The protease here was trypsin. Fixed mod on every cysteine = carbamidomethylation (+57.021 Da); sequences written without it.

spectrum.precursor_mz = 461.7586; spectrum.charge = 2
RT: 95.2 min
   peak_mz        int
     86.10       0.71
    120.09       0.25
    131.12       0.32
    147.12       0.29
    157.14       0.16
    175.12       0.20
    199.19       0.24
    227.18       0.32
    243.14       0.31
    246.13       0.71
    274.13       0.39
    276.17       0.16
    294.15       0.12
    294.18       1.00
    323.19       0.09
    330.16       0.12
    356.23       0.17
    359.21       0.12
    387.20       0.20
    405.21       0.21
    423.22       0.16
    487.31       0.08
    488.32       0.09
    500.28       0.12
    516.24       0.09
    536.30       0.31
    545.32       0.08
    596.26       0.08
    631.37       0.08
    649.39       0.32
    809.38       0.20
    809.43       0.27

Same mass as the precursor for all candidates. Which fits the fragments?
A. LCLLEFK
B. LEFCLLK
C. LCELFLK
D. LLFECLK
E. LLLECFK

Answer: A

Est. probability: 0.99
Annotated peaks:
mz,ion
294.18,y_2
246.13,a_2
274.13,b_2
649.39,y_5
227.18,internal LL
536.30,y_4
809.43,y_6
405.21,y_6(2+)
387.20,b_3
276.17,y_2-H2O
423.22,y_3
359.21,a_3
500.28,b_4
516.24,internal CLLE
631.37,y_5-H2O